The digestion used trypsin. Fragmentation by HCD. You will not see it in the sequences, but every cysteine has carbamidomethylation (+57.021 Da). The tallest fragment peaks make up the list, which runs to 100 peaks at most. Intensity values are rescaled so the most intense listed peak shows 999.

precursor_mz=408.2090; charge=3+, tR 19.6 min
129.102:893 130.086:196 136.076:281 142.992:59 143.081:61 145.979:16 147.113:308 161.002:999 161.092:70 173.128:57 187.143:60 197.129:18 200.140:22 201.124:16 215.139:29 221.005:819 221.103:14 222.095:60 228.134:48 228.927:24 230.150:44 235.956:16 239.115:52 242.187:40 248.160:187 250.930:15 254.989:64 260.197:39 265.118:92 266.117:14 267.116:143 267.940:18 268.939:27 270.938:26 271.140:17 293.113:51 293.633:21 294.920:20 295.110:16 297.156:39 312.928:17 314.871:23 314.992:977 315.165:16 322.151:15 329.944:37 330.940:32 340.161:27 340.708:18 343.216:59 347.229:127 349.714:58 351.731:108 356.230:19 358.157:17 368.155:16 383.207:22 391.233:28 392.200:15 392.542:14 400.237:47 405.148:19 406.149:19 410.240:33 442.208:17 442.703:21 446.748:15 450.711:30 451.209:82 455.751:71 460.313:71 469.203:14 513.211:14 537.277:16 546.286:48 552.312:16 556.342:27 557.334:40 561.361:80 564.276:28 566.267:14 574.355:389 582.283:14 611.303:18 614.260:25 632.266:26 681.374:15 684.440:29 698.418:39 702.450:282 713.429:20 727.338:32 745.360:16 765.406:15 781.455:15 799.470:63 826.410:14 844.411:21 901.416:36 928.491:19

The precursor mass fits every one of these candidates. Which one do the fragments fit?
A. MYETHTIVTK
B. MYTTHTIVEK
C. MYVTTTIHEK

Candidate A: MYETHTIVTK. Matching b and y ions: 11 for A, 4 for B and 3 for C.

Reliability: near certain, 99%
Explained peaks: 129.102 is y1-H2O, 130.086 is y1-NH3, 136.076 is immonium Y, 147.113 is y1, 230.150 is y2-H2O, 248.160 is y2, 267.116 is a2, 295.110 is b2, 322.151 is internal THT-H2O, 340.161 is internal THT, 340.708 is y6-H2O++, 347.229 is y3, 349.714 is y6++, 368.155 is internal ETH, 391.233 is y7-H2O++, 400.237 is y7++, 455.751 is y8-H2O++, 460.313 is y4, 469.203 is internal ETHT, 546.286 is y9++, 561.361 is y5, 698.418 is y6, 781.455 is y7-H2O, 799.470 is y7